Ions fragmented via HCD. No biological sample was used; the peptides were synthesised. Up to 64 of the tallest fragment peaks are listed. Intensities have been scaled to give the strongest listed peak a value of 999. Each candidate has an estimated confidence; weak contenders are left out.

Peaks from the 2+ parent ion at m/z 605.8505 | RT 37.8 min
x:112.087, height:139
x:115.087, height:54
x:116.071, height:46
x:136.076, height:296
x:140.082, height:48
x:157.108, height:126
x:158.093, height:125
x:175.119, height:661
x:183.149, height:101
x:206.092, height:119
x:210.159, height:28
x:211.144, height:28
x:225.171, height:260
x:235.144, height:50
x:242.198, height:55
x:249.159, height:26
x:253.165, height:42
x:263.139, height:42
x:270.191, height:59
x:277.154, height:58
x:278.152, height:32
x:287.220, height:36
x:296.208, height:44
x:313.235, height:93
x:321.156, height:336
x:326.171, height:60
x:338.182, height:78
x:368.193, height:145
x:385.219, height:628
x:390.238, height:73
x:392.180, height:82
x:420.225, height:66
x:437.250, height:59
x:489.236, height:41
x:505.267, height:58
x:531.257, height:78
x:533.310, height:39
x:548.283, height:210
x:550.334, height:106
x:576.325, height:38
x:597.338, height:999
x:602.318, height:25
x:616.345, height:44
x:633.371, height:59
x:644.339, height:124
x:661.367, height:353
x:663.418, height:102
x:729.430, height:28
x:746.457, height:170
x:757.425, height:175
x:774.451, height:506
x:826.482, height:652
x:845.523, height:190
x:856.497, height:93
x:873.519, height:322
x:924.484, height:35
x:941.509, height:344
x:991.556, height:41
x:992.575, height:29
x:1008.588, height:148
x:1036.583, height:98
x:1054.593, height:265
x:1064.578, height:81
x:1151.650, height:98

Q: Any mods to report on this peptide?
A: No modification to report.

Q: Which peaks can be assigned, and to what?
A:
175.119  y1
338.182  y2
437.250  y3
550.334  y4
663.418  y5
826.482  y6
941.509  y7
1054.593  y8
270.191  b2
385.219  b3
548.283  b4
661.367  b5
774.451  b6
873.519  b7
1036.583  b8
157.108  y1-H2O
158.093  y1-NH3
321.156  y2-NH3
420.225  y3-NH3
533.310  y4-NH3
924.484  y7-NH3
253.165  b2-NH3
368.193  b3-NH3
531.257  b4-NH3
644.339  b5-NH3
757.425  b6-NH3
856.497  b7-NH3
242.198  a2
633.371  a5
746.457  a6
845.523  a7
1008.588  a8
597.338  p-NH3 2+
235.144  internal VY-CO
249.159  internal YI-CO
263.139  internal VY
277.154  internal YI
390.238  internal YIL
392.180  internal IDY
505.267  internal IDYI
112.087  imm R-NH3
136.076  imm Y

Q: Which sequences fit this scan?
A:
  RIDYILVYR (confidence 0.99)